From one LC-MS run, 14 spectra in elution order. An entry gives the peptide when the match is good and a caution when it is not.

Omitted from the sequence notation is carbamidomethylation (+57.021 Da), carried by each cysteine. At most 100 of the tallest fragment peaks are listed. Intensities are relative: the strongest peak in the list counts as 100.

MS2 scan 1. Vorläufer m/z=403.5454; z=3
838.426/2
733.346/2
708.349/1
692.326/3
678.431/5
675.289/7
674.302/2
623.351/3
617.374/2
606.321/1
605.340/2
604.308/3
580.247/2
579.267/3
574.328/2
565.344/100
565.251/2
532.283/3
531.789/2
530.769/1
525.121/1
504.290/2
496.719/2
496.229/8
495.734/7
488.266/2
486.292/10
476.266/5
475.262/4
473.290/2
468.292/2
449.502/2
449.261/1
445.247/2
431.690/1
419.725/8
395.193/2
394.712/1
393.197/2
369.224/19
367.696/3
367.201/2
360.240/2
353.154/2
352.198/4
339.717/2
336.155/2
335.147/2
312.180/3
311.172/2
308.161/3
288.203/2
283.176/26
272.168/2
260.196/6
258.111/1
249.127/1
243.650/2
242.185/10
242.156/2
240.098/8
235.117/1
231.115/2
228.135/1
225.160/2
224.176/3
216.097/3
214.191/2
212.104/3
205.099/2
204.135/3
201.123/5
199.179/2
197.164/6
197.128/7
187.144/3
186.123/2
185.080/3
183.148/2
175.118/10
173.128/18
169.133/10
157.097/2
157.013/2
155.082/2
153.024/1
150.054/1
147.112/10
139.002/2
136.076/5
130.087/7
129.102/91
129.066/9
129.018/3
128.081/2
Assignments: y1 +K = 147.112 | y2 +I = 260.196 | y4 +PE = 486.292 | y4++ = 243.650 | y5 +H = 623.351 | y5++ = 312.180 | y7++ +SQ = 419.725 | y8++ +L = 476.266 | b2 +EQ = 258.111 | y1-H2O = 129.102 | y1-NH3 = 130.087 | y5-H2O = 605.340 | y5-NH3 = 606.321 | y6-H2O++ = 367.201 | y6-NH3++ = 367.696 | y9-NH3++ = 531.789 | b2-H2O = 240.098
Proposed sequence: EQLSQHPEIK
Confidence: 90%
Formula: C52H85N15O18
Calculated mass: 1207.6197 Da
Mass error: -4.4 ppm
Bonds covered: 6 of 9
Observed mass: 1207.614 Da
Probably mixed in: KIPVPPR, charge 2, m/z 403.76; its peaks: y1 = 175.118 | b2 = 242.185 | y3 = 369.224 | y4 = 468.292 | y5 = 565.344 | y6 = 678.431

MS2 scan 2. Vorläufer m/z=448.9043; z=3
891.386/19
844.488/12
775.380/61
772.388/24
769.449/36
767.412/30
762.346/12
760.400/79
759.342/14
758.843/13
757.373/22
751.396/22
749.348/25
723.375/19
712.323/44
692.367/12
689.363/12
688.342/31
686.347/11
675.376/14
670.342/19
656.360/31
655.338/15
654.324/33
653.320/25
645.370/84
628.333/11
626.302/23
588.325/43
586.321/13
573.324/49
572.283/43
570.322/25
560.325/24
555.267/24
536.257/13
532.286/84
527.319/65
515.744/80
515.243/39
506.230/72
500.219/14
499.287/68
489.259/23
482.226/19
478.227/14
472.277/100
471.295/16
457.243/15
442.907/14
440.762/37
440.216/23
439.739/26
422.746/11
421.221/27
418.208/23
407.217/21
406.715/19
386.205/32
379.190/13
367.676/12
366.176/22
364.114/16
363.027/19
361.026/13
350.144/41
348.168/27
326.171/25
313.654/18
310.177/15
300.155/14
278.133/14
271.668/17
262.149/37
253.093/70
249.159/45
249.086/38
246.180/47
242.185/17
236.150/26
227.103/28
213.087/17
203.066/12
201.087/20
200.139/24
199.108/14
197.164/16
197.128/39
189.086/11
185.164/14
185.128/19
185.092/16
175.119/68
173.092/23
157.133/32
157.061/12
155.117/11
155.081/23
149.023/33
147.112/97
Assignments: y1 +K = 147.112 | y2 +V = 246.180 | y4 +PE = 472.277 | y5 +T = 573.324 | y6 +D = 688.342 | y7 +S = 775.380 | b2 +AK = 200.139 | b4 +GE = 386.205 | b5 +I = 499.287 | b6 +A = 570.322 | b8 +SD = 772.388 | y6-H2O = 670.342 | y7-H2O = 757.373 | y7-H2O++ = 379.190 | y10-NH3++ = 536.257 | y12-H2O++ = 628.333 | b4-NH3++ = 185.092 | a5 = 471.295 | precursor-H2O+++ = 442.907 | internal GEI = 300.155 | internal PEV = 326.171
Proposed sequence: AKGEIASDTPEVK
Confidence: 99%
Formula: C57H97N15O22
Calculated mass: 1343.6933 Da
Mass error: -1.6 ppm
Bonds covered: 9 of 12
Observed mass: 1343.691 Da

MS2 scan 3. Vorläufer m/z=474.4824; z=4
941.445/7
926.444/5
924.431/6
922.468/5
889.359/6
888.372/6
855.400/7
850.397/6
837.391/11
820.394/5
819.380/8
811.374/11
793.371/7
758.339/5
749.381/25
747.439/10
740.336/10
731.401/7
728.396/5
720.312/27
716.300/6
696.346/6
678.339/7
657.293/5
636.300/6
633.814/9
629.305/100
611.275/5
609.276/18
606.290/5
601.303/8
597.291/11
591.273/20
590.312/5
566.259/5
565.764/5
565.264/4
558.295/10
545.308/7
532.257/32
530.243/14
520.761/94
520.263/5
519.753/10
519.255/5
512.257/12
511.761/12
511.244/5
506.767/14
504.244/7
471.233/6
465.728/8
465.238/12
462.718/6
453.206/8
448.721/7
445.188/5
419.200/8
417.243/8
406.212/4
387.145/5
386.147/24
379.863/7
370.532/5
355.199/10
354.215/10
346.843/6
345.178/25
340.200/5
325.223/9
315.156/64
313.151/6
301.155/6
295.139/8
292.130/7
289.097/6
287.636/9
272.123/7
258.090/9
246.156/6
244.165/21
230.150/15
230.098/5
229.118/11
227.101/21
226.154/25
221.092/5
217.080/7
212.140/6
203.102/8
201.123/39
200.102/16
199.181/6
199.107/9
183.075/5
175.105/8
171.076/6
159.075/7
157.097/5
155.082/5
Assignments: y2 +PK = 244.165 | y4 +CQ = 532.257 | y5 +P = 629.305 | y5++ = 315.156 | y6 +E = 758.339 | y7 +P = 855.400 | y10++ +PKV = 590.312 | b2 +TK = 230.150 | b3 +D = 345.178 | b6 +PCN = 716.300 | b8 +PK = 941.445 | b8++ = 471.233 | b9++ +V = 520.761 | b10+++ +P = 379.863 | b11++ +E = 633.814 | y2-H2O = 226.154 | y3-H2O = 354.215 | y3-NH3 = 355.199 | y6-H2O = 740.336 | y7-H2O = 837.391 | y7-H2O++ = 419.200 | b2-H2O = 212.140 | b8-NH3 = 924.431 | b8-NH3++ = 462.718 | b9-H2O++ = 511.761 | b9-NH3++ = 512.257 | internal PE-CO = 199.107 | internal PE = 227.101 | internal PC = 258.090 | internal CQ = 289.097 | internal PKV = 325.223 | internal NPK = 340.200 | internal PCQ = 386.147 | internal PCNPKV = 696.346
Proposed sequence: TKDPCNPKVPEPCQPK
Confidence: 99%
Formula: C80H131N23O26S2
Calculated mass: 1893.9077 Da
Mass error: -3.8 ppm
Bonds covered: 9 of 15
Observed mass: 1893.900 Da

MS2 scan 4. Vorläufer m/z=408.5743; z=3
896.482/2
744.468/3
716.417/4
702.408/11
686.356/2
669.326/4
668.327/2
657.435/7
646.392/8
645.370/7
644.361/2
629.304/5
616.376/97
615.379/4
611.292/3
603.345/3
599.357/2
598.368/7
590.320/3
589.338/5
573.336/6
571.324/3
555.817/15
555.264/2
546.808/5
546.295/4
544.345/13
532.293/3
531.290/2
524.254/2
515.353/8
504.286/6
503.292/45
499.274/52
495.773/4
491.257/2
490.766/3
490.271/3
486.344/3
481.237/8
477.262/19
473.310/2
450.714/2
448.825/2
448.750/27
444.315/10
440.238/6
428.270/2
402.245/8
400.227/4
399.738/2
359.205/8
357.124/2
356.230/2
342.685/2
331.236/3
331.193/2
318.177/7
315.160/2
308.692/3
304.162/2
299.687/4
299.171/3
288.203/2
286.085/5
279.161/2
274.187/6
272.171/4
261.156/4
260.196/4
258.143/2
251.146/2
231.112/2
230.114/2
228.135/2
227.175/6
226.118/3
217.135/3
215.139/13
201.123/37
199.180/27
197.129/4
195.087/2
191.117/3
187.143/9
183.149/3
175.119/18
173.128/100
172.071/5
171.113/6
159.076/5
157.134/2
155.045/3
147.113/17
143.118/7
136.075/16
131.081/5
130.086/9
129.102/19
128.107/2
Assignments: y1 +R = 175.119 | y2 +P = 272.171 | y3 +R = 428.270 | y4++ +E = 279.161 | y5 +E = 686.356 | y6++ +L = 400.227 | y7++ +P = 448.750 | y8++ +T = 499.274 | y9++ +I = 555.817 | b2 +II = 227.175 | y5-NH3 = 669.326 | y7-NH3++ = 440.238 | y8-H2O++ = 490.271 | y8-NH3++ = 490.766 | y9-H2O++ = 546.808 | a2 = 199.180
Proposed sequence: IITPLEERPR
Confidence: 99%
Formula: C54H94N16O16
Calculated mass: 1222.7034 Da
Mass error: -1.9 ppm
Bonds covered: 9 of 9
Observed mass: 1222.701 Da

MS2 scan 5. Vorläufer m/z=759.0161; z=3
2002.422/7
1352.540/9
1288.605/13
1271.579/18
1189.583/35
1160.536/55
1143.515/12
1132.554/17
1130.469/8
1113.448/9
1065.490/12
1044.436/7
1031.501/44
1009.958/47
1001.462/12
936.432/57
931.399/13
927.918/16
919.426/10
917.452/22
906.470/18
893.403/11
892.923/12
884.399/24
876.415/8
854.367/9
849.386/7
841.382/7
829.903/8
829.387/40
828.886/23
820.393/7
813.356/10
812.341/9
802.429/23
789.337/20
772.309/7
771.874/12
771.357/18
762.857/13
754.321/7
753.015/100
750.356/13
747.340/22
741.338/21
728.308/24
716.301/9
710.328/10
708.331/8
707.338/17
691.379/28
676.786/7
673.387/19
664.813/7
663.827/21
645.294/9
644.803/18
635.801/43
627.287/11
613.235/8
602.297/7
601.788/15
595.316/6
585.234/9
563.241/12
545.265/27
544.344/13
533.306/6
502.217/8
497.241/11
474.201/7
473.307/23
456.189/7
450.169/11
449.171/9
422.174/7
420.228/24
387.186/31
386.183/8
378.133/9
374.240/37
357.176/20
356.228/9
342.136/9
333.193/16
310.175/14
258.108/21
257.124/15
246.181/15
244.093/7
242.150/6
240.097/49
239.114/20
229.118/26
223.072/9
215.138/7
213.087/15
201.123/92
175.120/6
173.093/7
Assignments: y3 +CLK = 420.228 | y4 +I = 533.306 | y6 +GT = 691.379 | y8 +SQ = 906.470 | y10 +PE = 1132.554 | y11 +G = 1189.583 | y12++ +H = 663.827 | y13++ +S = 707.338 | y15++ +DQ = 828.886 | y16++ +Q = 892.923 | y17++ +S = 936.432 | y18++ +F = 1009.958 | b2 +QQ = 257.124 | y14-NH3++ = 762.857 | y16-NH3++ = 884.399 | y17-NH3++ = 927.918 | y18-NH3++ = 1001.462 | y19-NH3++ = 1065.490 | b2-H2O = 239.114 | b2-NH3 = 240.097 | b3-H2O = 386.183 | b4-NH3 = 474.201 | b6-H2O = 716.301 | b8-H2O = 931.399 | b10-H2O++ = 563.241 | b12-NH3 = 1352.540 | b12-NH3++ = 676.786 | b15-H2O++ = 812.341 | precursor-H2O+++ = 753.015 | y15++ 13C = 829.387
Proposed sequence: QQFSQDQSHGPESQGTICLK
Confidence: 99%
Formula: C94H147N29O35S
Calculated mass: 2274.0335 Da
Mass error: -3.1 ppm
Bonds covered: 12 of 19
From protein: Nucleolar and spindle-associated protein 1 (Nusap1, G3H104)
Observed mass: 2274.026 Da
Probably mixed in: DIQENDEEAVQVK, charge 2, m/z 758.86; its peaks: b2 = 229.118 | y2 = 246.181 | b3 = 357.176 | y3 = 374.240 | y4 = 473.307 | y5 = 544.344 | y6 = 673.387 | y7 = 802.429 | y8 = 917.452 | y9 = 1031.501 | y10 = 1160.536 | y11 = 1288.605

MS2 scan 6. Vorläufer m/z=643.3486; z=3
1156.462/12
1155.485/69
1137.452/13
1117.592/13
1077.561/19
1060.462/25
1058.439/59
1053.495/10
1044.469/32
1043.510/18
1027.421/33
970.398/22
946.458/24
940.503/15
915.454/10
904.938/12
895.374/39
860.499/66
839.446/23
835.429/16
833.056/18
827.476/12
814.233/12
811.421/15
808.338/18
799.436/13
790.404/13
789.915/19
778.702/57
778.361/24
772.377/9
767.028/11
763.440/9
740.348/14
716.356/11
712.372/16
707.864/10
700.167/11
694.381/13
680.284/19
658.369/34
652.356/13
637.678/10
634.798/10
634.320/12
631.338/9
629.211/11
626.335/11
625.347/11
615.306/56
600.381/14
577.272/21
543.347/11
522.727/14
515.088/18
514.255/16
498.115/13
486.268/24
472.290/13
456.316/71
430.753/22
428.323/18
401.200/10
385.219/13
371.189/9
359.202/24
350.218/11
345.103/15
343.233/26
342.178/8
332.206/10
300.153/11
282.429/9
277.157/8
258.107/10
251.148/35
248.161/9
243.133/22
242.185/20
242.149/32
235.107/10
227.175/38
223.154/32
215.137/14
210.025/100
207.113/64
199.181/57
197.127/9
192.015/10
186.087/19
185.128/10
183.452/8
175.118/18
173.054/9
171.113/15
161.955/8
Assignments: y1 +R = 175.118 | y3 +PS = 359.202 | y4 +I = 472.290 | y5 +K = 600.381 | y6 +Y = 763.440 | y7 +P = 860.499 | y7++ = 430.753 | y9 +EQ = 1117.592 | y11++ +SV = 652.356 | y13++ +FQ = 789.915 | y14++ +V = 839.446 | b2 +HL = 251.148 | b3 +V = 350.218 | b5 +FQ = 625.347 | b6 +S = 712.372 | b8 +VE = 940.503 | y3-NH3 = 342.178 | y8-NH3++ = 486.268 | y12-NH3++ = 707.864 | b3-H2O = 332.206 | b6-H2O = 694.381 | a2 = 223.154 | precursor-NH3+++ = 637.678
Proposed sequence: HLVFQSVEQPYKIPSR
Confidence: 99%
Formula: C89H138N24O24
Calculated mass: 1927.0316 Da
Mass error: -3.9 ppm
Bonds covered: 12 of 15
From protein: NADH dehydrogenase [ubiquinone] iron-sulfur protein 5 (Ndufs5, A0A3L7I7X9)
Observed mass: 1927.024 Da

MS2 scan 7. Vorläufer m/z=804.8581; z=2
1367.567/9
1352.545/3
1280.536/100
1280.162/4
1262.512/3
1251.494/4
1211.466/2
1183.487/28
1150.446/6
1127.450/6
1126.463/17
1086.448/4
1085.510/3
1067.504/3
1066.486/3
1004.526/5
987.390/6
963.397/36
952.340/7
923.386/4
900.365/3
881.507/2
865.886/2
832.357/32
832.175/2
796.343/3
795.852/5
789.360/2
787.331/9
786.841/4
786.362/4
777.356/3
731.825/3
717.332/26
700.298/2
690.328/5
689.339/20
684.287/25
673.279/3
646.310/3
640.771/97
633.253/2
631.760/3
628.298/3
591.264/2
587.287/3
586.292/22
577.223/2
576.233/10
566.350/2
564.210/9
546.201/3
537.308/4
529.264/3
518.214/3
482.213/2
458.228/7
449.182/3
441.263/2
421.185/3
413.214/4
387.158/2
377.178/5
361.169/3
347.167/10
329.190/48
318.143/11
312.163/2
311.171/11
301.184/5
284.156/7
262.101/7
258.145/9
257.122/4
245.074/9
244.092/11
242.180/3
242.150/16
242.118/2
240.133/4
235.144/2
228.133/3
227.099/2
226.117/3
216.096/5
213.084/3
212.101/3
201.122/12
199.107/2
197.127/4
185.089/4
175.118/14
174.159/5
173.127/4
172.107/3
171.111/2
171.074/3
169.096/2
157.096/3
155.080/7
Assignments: y1 +R = 175.118 | y3 +PG = 329.190 | y4 +E = 458.228 | y5 +A = 529.264 | y6 +G = 586.292 | y7 +M = 717.332 | y8 +D = 832.357 | y9 +M = 963.397 | y10 +Y = 1126.463 | y11 +G = 1183.487 | y12++ +P = 640.771 | y13 +S = 1367.567 | y13++ = 684.287 | b3 +AGL = 242.150 | b7 = 646.310 | b8 +M = 777.356 | b13 = 1280.536 | y3-NH3 = 312.163 | y7-NH3 = 700.298 | y12-H2O++ = 631.760 | y14-H2O++ = 731.825 | b4-H2O = 311.171 | b7-H2O = 628.298 | b13-H2O = 1262.512 | precursor-H2O++ = 795.852 | precursor-NH3++ = 796.343 | internal PG = 155.080 | internal GL = 171.111 | internal LS-CO = 173.127 | internal LS = 201.122 | internal GLS-H2O = 240.133 | internal GLS = 258.145 | internal PGY = 318.143 | internal PGYM = 449.182 | internal PGYMD = 564.210
Proposed sequence: AGLSPGYMDMGAEPGR
Confidence: 99%
Formula: C67H105N19O23S2
Calculated mass: 1607.7072 Da
Mass error: -3.5 ppm
Bonds covered: 12 of 15
Observed mass: 1607.702 Da

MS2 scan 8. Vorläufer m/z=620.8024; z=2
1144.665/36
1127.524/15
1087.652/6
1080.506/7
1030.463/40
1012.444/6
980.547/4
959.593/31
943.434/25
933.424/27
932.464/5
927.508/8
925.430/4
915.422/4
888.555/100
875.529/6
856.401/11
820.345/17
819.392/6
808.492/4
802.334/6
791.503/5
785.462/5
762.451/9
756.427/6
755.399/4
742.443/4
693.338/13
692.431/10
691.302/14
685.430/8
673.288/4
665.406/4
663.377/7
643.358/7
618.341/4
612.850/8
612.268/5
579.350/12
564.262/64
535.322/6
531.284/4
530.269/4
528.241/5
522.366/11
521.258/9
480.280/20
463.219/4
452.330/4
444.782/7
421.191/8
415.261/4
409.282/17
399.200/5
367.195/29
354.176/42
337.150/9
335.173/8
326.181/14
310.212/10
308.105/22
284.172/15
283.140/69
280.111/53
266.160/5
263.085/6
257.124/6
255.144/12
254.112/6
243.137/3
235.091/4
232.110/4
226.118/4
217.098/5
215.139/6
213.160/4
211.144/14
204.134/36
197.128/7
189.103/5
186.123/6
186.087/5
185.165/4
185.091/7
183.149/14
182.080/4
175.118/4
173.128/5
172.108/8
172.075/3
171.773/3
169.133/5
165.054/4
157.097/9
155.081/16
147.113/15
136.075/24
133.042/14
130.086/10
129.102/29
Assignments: y1 +K = 147.113 | y2 +G = 204.134 | y3 +M = 335.173 | y4 +W = 521.258 | y6 +AT = 693.338 | y7 +Y = 856.401 | y8 +S = 943.434 | y9 +S = 1030.463 | y10 +P = 1127.524 | y10++ = 564.262 | b2 +LP = 211.144 | y1-H2O = 129.102 | y1-NH3 = 130.086 | y2-H2O = 186.123 | y8-H2O = 925.430 | y8-H2O++ = 463.219 | b4-H2O = 367.195 | a2 = 183.149 | imm. Y = 136.075
Proposed sequence: LPSSYATWMGK
Confidence: 99%
Formula: C57H85N13O16S
Calculated mass: 1239.5958 Da
Mass error: -4.5 ppm
Bonds covered: 9 of 10
From protein: Xaa-Pro dipeptidase (Pepd, A0A9J7GL37)
Observed mass: 1239.590 Da

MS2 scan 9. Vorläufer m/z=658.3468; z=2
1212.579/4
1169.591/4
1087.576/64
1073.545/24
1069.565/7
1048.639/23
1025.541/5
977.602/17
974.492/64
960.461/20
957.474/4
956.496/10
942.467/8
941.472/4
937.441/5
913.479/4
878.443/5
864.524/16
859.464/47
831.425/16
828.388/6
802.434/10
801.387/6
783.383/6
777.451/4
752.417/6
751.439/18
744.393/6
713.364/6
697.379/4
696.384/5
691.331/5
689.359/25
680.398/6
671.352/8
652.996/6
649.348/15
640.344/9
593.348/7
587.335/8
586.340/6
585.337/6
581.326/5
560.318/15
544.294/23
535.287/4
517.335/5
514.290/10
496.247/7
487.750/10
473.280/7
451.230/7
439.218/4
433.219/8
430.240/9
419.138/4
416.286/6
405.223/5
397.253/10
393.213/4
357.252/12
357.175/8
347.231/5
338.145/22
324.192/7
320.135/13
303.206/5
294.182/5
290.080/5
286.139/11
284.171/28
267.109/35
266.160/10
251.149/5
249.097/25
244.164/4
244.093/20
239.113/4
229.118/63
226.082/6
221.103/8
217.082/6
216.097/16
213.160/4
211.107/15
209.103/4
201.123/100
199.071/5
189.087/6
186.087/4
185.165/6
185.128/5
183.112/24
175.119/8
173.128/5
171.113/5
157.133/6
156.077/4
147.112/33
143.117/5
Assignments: y1 +K = 147.112 | y2 +H = 284.171 | y3 +L = 397.253 | y4 +Y = 560.318 | y5 +E = 689.359 | y7 +GL = 859.464 | y7++ = 430.240 | y8 +D = 974.492 | y8++ = 487.750 | y9 +L = 1087.576 | y9++ = 544.294 | b2 +EV = 229.118 | b10 = 1169.591 | y2-H2O = 266.160 | y5-H2O = 671.352 | y6-NH3++ = 393.213 | y8-NH3 = 957.474 | y9-H2O = 1069.565 | y9-H2O++ = 535.287 | b2-H2O = 211.107 | b3-H2O = 324.192 | b4-H2O = 439.218 | a2 = 201.123 | internal GL-CO = 143.117 | internal GL = 171.113 | internal VL-CO = 185.165 | internal VL = 213.160 | internal LH = 251.149 | internal LDG = 286.139
Proposed sequence: EVLDGLEYLHK
Confidence: 99%
Formula: C60H94N14O19
Calculated mass: 1314.6820 Da
Mass error: -2.2 ppm
Bonds covered: 8 of 10
Observed mass: 1314.679 Da
Probably mixed in: EHALLAYTLGVK, charge 2, m/z 657.87; its peaks: b2 = 267.109 | b3 = 338.145 | y4 = 416.286 | b4 = 451.230 | y5 = 517.335 | y6 = 680.398 | y9 = 977.602 | y10 = 1048.639

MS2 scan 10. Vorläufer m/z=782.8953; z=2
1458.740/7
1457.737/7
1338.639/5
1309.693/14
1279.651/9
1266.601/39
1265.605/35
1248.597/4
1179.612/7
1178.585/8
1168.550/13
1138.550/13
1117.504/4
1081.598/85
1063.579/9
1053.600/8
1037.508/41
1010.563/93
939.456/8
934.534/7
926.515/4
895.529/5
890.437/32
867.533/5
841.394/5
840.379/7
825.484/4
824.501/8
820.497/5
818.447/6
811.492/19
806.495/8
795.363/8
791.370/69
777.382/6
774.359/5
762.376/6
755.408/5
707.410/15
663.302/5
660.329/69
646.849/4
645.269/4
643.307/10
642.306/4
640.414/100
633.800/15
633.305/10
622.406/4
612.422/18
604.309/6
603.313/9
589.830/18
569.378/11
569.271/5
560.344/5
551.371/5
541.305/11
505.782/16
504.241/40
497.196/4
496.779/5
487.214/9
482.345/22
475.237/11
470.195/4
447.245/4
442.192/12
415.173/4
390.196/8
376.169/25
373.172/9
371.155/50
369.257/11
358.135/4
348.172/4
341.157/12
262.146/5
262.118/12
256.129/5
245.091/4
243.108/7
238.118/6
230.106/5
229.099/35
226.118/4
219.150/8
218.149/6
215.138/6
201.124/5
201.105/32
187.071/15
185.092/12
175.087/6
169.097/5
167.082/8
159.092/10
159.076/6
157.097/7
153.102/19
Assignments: y2 +AK = 218.149 | y6 = 560.344 | y7 +F = 707.410 | y8 +I = 820.497 | y9 +N = 934.534 | y10 +E = 1063.579 | y12 +TD = 1279.651 | b2 +GE = 187.071 | y2-NH3 = 201.124 | b8-H2O = 840.379 | a2 = 159.076
Proposed sequence: GEVTDENIFSAALAK
Confidence: 90%
Formula: C68H109N17O25
Calculated mass: 1563.7781 Da
Mass error: -1.3 ppm
Bonds covered: 8 of 14
Observed mass: 1563.776 Da
Probably mixed in: RVIISAPSADAPMFVMGVNQDK, charge 3, m/z 782.73; its peaks: y3 = 390.196 | b4 = 482.345 | y4 = 504.241 | b5 = 569.378 | y5 = 603.313 | b6 = 640.414 | y6 = 660.329 | y7 = 791.370 | b8 = 824.501 | y8 = 890.437 | b9 = 895.529 | b10 = 1010.563 | y9 = 1037.508 | b11 = 1081.598 | y10 = 1168.550 | y11 = 1265.605 | b13 = 1309.693

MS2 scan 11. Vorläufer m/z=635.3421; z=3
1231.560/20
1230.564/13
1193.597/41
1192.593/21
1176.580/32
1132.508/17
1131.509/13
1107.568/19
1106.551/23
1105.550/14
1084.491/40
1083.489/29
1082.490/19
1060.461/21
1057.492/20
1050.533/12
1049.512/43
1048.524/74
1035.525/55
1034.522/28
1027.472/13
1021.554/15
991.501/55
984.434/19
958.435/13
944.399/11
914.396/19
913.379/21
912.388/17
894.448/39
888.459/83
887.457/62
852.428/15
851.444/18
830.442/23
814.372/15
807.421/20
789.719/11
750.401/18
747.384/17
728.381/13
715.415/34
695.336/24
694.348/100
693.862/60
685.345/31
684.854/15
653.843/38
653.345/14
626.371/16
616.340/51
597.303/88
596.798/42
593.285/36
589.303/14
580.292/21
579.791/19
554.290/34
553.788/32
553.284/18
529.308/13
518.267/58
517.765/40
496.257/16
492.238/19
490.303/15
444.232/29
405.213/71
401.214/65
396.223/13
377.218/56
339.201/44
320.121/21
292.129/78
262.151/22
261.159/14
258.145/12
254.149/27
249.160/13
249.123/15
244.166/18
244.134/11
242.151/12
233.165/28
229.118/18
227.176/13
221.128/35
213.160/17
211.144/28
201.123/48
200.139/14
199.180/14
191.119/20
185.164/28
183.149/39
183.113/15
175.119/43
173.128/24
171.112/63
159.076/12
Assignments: y1 +R = 175.119 | y2 +S = 262.151 | y4 +TE = 492.238 | y5 +T = 593.285 | y7 +LT = 807.421 | y8 +S = 894.448 | y9 +P = 991.501 | y9++ = 496.257 | y10 +G = 1048.524 | y11 +Q = 1176.580 | y13++ +PL = 693.862 | y14++ +I = 750.401 | b3 +AGY = 292.129 | b4 +I = 405.213 | y11-H2O++ = 579.791 | y13-H2O++ = 684.854 | y13-NH3++ = 685.345 | a4 = 377.218 | internal PLQ = 339.201 | internal PLQG = 396.223 | y11-H2O++ 13C = 580.292
Proposed sequence: AGYIIPLQGPSLTTTESR
Confidence: 99%
Formula: C84H138N22O28
Calculated mass: 1903.0051 Da
Mass error: -0.3 ppm
Bonds covered: 12 of 17
Observed mass: 1903.004 Da
Probably mixed in: VASILHDDCAFLSAFGDVSKPER, charge 4, m/z 634.31; its peaks: b2 = 171.112 | b3 = 258.145 | y3 = 401.214 | y4 = 529.308 | y5 = 616.340 | y8 = 887.457 | y9 = 1034.522 | b10 = 1082.490 | y11 = 1192.593

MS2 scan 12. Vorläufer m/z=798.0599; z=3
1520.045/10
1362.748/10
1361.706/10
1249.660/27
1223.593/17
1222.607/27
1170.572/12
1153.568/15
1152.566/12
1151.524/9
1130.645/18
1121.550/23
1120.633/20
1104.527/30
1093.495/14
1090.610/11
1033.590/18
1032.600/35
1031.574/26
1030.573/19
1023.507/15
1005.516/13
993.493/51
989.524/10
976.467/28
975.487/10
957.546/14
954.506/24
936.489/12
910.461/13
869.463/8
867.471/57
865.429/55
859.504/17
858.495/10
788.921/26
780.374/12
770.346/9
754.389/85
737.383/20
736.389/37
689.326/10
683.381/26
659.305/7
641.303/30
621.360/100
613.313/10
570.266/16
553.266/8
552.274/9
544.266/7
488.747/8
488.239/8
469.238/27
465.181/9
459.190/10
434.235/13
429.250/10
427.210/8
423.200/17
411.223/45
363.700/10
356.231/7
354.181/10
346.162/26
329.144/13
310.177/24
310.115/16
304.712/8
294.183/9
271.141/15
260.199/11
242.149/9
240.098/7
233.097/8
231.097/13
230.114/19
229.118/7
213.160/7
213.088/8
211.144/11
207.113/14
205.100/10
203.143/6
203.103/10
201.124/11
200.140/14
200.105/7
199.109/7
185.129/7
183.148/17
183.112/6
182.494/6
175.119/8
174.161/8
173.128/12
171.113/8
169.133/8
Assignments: y2 +YK = 310.177 | y3 +T = 411.223 | y5 +PI = 621.360 | y6 +D = 736.389 | y7 +E = 865.429 | y8 +Q = 993.493 | y9 +Q = 1121.550 | y10 +T = 1222.607 | b3 +GDH = 310.115 | b4 +L = 423.200 | b5 +F = 570.266 | b6 +A = 641.303 | b7 +L = 754.389 | b8 +L = 867.471 | b8++ = 434.235 | b9 +S = 954.506 | b11 +SE = 1170.572 | y8-H2O = 975.487 | y8-NH3 = 976.467 | y8-H2O++ = 488.239 | y9-NH3 = 1104.527 | y9-H2O++ = 552.274 | b9-H2O = 936.489 | b11-H2O = 1152.566 | a6 = 613.313 | internal LS-CO = 173.128 | internal LS-H2O = 183.112 | internal PI-CO = 183.148 | internal AL = 185.129 | internal LS = 201.124 | internal ET-CO = 203.103 | internal PI = 211.144 | internal DP = 213.088 | internal TQ = 230.114 | internal ET = 231.097 | b11-H2O 13C = 1153.568
Proposed sequence: GDHLFALLSSETQQEDPITYK
Confidence: 99%
Formula: C106H162N26O37
Calculated mass: 2391.1594 Da
Mass error: -0.6 ppm
Bonds covered: 15 of 20
Observed mass: 2391.158 Da

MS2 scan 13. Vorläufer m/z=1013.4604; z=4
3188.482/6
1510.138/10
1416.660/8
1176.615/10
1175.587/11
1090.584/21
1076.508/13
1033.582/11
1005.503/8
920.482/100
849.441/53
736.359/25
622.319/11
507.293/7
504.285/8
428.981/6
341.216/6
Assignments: y4 = 507.293 | y5 +D = 622.319 | y6 +N = 736.359 | y7 +L = 849.441 | y8 +A = 920.482 | y9 +I = 1033.582 | y10 +G = 1090.584 | b4 = 341.216 | b5 +Y = 504.285 | b10 = 1076.508 | b11 +V = 1175.587
Proposed sequence: GILGYTEDQVVSCDFNSDSHSSTFDAGAGIALNDNFVK
Confidence: 90%
Formula: C174H260N46O64S
Calculated mass: 4049.8225 Da
Mass error: -2.5 ppm
Bonds covered: 11 of 37
Observed mass: 4049.812 Da

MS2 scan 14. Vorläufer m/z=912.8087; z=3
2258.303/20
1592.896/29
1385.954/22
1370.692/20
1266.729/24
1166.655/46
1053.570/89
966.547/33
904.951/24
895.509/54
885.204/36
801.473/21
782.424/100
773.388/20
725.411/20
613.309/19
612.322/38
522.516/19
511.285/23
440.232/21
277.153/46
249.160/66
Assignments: y4 = 440.232 | y6 +TA = 612.322 | y7 +I = 725.411 | y8 +G = 782.424 | y9 +L = 895.509 | y10 +A = 966.547 | y11 +S = 1053.570 | y12 +I = 1166.655 | b2 +LY = 277.153 | a2 = 249.160
Proposed sequence: LYTCLFAYLYYVISALGITAGAHR
Confidence: 45%
Alternative assignments: IYTCLFAYLYYVISALGITAGAHR 45%
Observed mass: 2735.404 Da

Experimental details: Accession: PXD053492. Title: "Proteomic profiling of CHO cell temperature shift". Species of origin: Cricetulus griseus. Sample conditions: strain: CHO-K1 (monoclonal antibody producing); material: cells; medium: SFM-II; treatment: 37 °C (no shift). Peptides were generated by digestion with trypsin. Acquired on Orbitrap Eclipse with HCD.